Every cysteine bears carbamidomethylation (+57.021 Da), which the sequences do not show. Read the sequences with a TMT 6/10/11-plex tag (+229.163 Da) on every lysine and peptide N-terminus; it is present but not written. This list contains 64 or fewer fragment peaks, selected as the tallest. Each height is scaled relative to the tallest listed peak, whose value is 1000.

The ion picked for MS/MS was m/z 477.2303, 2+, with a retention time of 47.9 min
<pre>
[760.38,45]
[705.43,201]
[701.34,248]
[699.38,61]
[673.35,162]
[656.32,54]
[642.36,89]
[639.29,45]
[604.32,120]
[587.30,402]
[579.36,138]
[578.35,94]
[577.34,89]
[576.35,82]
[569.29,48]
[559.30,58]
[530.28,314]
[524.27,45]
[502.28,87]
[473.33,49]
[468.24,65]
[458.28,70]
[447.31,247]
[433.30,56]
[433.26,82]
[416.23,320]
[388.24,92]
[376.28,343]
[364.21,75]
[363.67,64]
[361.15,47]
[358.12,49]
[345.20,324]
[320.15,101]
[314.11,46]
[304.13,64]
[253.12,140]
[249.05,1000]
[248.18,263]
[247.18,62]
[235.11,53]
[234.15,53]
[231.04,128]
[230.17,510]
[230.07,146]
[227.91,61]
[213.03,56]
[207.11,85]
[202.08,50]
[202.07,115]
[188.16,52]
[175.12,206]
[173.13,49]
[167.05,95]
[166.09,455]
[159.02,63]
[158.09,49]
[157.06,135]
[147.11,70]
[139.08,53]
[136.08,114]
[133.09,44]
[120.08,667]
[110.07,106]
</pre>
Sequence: DANGNSF - almost certain, 98%
Elemental formula: C37[13C]4H61N10[15N]O15; Mass error: +0.8 ppm; Bond coverage: 6 of 6; Termini: one end was not made by the enzyme
Fragment annotation: imm. F (120.08) | y1 (166.09) | cleaved tag (230.17) | y2-H2O (235.11) | y2 (253.12) | b1 (345.20) | a2 (388.24) | b2 (416.23) | a3 (502.28) | b3 (530.28) | a4 (559.30) | b4-H2O (569.29) | b4 (587.30) | a5 (673.35) | b5 (701.34)

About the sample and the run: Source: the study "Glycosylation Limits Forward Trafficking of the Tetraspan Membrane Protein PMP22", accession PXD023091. Material from Homo sapiens was analysed. Experimental condition: strain: HEK293; material: cell lysate; treatment: anti-myc co-immunoprecipitation (PMP22 bait); extract: anti-myc immunoprecipitate; method: TMT 6-plex, MudPIT LC-MS/MS. Enzyme: trypsin. Fragmentation | HCD.